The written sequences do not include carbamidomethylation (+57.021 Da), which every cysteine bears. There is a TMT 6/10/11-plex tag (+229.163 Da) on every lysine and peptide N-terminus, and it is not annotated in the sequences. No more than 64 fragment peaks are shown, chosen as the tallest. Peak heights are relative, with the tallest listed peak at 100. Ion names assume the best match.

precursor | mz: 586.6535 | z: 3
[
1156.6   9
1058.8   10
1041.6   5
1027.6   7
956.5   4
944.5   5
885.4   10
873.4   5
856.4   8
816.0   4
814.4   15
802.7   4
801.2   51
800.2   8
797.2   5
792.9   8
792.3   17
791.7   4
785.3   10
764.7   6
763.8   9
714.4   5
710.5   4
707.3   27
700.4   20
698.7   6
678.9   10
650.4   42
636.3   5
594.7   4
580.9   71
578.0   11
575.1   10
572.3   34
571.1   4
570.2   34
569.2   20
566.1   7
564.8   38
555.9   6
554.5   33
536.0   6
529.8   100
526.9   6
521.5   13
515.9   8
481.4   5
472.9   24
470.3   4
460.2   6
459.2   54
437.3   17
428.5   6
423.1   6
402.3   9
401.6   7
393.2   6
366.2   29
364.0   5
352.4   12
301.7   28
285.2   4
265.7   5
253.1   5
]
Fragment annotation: 402.3 is y4, 459.2 is y5 +G, 700.4 is y7 +IQ, 814.4 is y8 +N, 885.4 is y9 +A, 956.5 is y10 +A, 1027.6 is y11 +A, 1156.6 is y12 +E, 636.3 is y13^2 +D, 301.7 is b3^2 +TRD, 366.2 is b4^2 +E, 873.4 is b6 +AA, 437.3 is b6^2, 944.5 is b7 +A, 472.9 is b7^2, 529.8 is b8^2 +N, 650.4 is b10^2 +IQ, 678.9 is b11^2 +G, 707.3 is b12^2 +G, 763.8 is b13^2 +L, 792.3 is b14^2 +G, 569.2 is y6-H2O, 785.3 is b5-NH3, 856.4 is b6-NH3, 580.9 is p-H2O^3, 460.2 is y5 iso1
Rank 1: TRDEAAANIQGGLGR
Assignment confidence: 99%
PTMs: only the fixed ones
Elemental formula: C69[13C]4H125N24[15N]O25
Error: +0.2 ppm
Backbone bonds with an ion: 12 of 14
Protein: SH3 domain-containing protein (PAPYR_3065, A0ABQ8UNQ7)
Location: 184-198
Species: Paratrimastix pyriformis
Neutral mass: 1756.939 Da
Order not fixed by the main ion series: T1-R2, I9-Q10

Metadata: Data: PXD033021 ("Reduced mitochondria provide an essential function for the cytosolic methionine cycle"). Sample species: Paratrimastix pyriformis. Recorded for this sample: material: cells; tmt channels: differential centrifugation subcellular fractions (LOPIT). The peptides come from proteins digested with trypsin. Instrument: Orbitrap Fusion, CID. Fragment m/z values are accurate only to about 0.5.